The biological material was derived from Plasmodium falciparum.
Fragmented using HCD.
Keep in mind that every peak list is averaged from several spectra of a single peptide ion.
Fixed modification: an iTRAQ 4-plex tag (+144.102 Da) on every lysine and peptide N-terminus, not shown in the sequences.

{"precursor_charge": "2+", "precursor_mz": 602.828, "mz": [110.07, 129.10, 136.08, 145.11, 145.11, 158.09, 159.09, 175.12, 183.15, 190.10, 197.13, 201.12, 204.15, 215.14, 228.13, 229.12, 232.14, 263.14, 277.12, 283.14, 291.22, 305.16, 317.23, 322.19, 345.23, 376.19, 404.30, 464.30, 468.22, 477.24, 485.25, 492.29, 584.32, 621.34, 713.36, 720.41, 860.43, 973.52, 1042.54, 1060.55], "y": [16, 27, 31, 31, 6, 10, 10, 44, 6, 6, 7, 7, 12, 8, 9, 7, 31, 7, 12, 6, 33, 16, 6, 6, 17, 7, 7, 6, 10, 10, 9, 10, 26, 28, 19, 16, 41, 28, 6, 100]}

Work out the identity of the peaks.
y1 = 175.12; y2 = 322.19; y3 = 485.25; y4 = 584.32; y5 = 713.36; y6 = 860.43; y7 = 973.52; b1 = 232.14; b2 = 345.23; b3 = 492.29; b4 = 621.34; b5 = 720.41; y1-17 = 158.09; y2-17 = 305.16; y3-17 = 468.22; a1 = 204.15; a2 = 317.23; a3 = 464.30; int(EV-28) = 201.12; int(EV) = 229.12; int(VY) = 263.14; int(FE) = 277.12; int(FEV) = 376.19; immonium Y = 136.08; tag ion = 145.11

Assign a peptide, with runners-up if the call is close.
SIFEVYFR - secure